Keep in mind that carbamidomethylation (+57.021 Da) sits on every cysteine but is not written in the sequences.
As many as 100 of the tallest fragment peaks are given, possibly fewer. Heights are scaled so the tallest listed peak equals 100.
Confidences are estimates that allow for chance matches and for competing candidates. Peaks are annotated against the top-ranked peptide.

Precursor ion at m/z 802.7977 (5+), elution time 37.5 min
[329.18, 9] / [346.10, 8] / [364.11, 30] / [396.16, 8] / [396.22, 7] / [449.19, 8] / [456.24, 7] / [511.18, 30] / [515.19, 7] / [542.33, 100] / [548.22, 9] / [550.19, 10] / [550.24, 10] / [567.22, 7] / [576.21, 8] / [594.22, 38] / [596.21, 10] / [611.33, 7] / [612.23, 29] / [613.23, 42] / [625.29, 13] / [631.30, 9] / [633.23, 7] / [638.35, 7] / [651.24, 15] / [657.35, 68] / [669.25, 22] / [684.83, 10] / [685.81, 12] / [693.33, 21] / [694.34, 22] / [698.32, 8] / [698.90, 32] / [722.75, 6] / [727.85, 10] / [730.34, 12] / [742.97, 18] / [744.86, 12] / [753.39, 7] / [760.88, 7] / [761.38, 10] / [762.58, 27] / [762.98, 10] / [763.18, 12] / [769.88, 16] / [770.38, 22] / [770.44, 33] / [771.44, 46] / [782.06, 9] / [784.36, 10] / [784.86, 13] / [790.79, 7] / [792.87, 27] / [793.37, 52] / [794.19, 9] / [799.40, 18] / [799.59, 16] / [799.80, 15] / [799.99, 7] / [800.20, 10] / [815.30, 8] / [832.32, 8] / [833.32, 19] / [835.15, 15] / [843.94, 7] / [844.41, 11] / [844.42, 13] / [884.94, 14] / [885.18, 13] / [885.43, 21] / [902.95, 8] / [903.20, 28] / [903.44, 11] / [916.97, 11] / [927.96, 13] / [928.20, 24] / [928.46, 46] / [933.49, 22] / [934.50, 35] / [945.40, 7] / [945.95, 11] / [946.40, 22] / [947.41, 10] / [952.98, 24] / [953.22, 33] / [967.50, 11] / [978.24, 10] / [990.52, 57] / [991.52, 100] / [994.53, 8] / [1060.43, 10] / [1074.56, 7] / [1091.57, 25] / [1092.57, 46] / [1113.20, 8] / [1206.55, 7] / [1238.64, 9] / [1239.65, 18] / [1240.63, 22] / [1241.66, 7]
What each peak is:
698.90 → y12++
799.40 → precursor-NH3^5
799.59 → precursor-NH3^5 isotope
945.95 → b18++
916.97 → y16++
967.50 → y17++
782.06 → y20+++
456.24 → b5-H2O
1206.55 → b22++
Candidates, best first:
* TTVTATVHDISGRPDDSHWTFSSDLREQDGVIITPR - tentative
Measured neutral mass: 4008.952 Da
Probable second peptide in the scan: DTM(+15.99)FTGYLDPVQAK/2 at m/z 801.37, with b3 364.11, b4 511.18, y5 542.33, b5 612.23, y6 657.35, b6 669.25, y7 770.44, y8 933.49, b8 945.40, y9 990.52, y10 1091.57, y11 1238.64

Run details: The sample material stems from Mycobacterium phage Bxb1. Recorded for this sample: material: purified phage particles; extract: SDS lysate, S-trap tryptic digest. Protein cleavage by trypsin. Spectrometer: timsTOF Pro 2.